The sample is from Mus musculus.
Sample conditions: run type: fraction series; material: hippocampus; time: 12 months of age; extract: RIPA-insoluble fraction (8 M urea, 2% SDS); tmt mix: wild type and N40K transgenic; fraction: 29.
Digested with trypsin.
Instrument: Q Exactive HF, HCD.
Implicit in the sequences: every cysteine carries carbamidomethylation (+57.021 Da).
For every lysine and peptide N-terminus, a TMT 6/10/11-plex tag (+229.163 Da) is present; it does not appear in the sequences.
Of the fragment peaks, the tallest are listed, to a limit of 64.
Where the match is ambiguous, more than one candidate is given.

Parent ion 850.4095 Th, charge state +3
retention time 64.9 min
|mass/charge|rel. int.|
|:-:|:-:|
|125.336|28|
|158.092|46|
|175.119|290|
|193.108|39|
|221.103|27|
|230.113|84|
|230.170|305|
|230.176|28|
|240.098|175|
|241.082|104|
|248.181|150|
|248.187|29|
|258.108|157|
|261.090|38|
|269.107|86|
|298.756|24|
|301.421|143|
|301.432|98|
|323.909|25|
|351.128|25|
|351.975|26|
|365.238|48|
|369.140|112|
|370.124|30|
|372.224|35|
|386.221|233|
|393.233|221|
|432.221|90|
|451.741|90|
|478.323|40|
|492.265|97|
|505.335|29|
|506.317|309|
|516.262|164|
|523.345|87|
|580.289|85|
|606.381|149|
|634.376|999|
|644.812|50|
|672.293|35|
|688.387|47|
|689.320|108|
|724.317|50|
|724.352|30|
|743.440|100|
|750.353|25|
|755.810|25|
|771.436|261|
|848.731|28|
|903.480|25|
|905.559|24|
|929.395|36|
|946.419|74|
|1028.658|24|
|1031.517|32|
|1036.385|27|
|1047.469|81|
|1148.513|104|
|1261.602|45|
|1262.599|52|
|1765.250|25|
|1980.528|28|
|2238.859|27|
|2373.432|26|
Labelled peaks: 175.119 y1, 432.221 y3, 689.320 y5, 946.419 y7, 1047.469 y8, 1148.513 y9, 1261.602 y10, 393.233 b1, 506.317 b2, 634.376 b3, 771.436 b4, 386.221 b4^2, 451.741 b5^2, 1031.517 b6, 516.262 b6^2, 580.289 b7^2, 644.812 b8^2, 158.092 y1-17, 672.293 y5-17, 929.395 y7-17, 365.238 a1, 478.323 a2, 606.381 a3, 743.440 a4, 230.113 int(TQ), 240.098 int(EQ-18), 258.108 int(EQ), 261.090 int(ME), 269.107 int(HM), 230.170 intact tag, 1262.599 y10 isotope
Sequence: YIQHMEQELTTQEQEQER
Chance of being right: 99%
Modified residues: only the fixed ones
Share of listed intensity explained: 75%
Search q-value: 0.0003
Protein match: E3 ubiquitin-protein ligase RNF25 (Rnf25, Q9QZR0)
Protein positions: 164-181
Species: Mus musculus
Observed mass: 2548.207 Da